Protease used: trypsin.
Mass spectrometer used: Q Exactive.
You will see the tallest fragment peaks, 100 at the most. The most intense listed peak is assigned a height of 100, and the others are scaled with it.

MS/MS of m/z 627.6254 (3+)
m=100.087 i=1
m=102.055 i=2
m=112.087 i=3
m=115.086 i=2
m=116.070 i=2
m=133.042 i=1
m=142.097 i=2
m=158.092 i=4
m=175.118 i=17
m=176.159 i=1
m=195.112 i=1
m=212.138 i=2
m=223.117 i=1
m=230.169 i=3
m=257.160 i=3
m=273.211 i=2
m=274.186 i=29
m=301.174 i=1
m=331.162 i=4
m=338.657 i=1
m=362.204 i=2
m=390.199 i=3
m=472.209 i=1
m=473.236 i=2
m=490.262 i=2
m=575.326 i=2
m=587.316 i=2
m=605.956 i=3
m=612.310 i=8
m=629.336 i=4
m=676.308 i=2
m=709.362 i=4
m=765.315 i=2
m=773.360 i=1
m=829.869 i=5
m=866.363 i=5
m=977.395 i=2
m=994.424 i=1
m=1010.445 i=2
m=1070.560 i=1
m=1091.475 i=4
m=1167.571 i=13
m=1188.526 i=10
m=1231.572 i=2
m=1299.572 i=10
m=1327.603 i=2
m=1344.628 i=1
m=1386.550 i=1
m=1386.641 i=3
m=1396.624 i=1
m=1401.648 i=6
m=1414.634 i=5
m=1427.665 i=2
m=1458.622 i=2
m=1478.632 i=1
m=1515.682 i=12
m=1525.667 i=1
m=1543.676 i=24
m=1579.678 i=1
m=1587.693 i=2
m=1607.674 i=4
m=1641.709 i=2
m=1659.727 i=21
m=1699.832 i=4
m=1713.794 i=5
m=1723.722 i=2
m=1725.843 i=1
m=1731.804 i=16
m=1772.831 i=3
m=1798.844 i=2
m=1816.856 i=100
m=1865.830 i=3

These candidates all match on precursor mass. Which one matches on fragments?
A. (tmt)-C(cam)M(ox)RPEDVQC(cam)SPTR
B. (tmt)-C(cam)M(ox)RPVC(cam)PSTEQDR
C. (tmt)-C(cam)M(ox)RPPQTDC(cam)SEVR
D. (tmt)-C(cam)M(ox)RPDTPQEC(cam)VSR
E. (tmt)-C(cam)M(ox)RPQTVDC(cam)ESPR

(tmt)-C(cam)M(ox)RPPQTDC(cam)SEVR, labeled C. Matched b and y fragment ions: 5 for A, 5 for B, 13 for C, 6 for D and 5 for E.

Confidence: almost certain, 99%
Explained peaks: y2 at 274.19, b11-CH4SO at 1543.68, y1 at 175.12, b8-CH4SO at 1167.57, y10 at 1188.53, b10-CH4SO at 1414.63, y7 at 866.36, b3-CH4SO at 629.34, y1-NH3 at 158.09, y9 at 1091.48, b11 at 1607.67, intact tag at 230.17, b1 at 390.20, y2-NH3 at 257.16, imm. R-NH3 at 112.09, y6 at 765.32, y11-NH3 at 1327.60, y8-NH3 at 977.40, y4 at 490.26, b8 at 1231.57, imm. E at 102.06, b3-NH3 at 676.31, y12-CH4SO at 1427.67, a1 at 362.20, y4-NH3 at 473.24, y11 at 1344.63, b4-NH3 at 773.36, y8 at 994.42, b3-NH3 2+ at 338.66, a11 at 1579.68, imm. C(cam) at 133.04, b10 at 1478.63